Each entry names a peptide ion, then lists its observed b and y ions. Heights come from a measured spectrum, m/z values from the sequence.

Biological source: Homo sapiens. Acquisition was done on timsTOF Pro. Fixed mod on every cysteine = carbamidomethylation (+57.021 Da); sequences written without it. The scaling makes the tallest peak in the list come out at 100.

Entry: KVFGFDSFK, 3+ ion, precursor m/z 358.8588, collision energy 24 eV
294.18 100 y2
381.21 59 y3
496.24 79 y4
643.31 81 y5
700.33 89 y6

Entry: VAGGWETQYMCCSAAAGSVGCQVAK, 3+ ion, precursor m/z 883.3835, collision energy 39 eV
317.22 100 y3
445.28 60 y4
600.28 78 b6
605.31 52 y5
662.33 61 y6
701.33 75 b7
761.40 43 y7
763.33 70 y15²⁺
829.38 38 b8
848.43 72 y8
905.45 84 y9
974.41 53 y18²⁺
976.49 100 y10
992.45 74 b9
1047.53 92 y11
1118.56 34 y12
1123.49 48 b10
1283.52 60 b11

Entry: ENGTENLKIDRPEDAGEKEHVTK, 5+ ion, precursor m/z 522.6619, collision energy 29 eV
371.22 59 y6²⁺
402.16 76 b4
464.25 28 y8²⁺
484.29 36 y4
499.77 59 y9²⁺
500.26 100 b9²⁺
613.33 63 y5
670.33 88 y12²⁺
741.43 41 y6
805.89 74 y14²⁺
862.43 94 y15²⁺
870.47 28 y7
926.48 58 y16²⁺
927.49 54 y8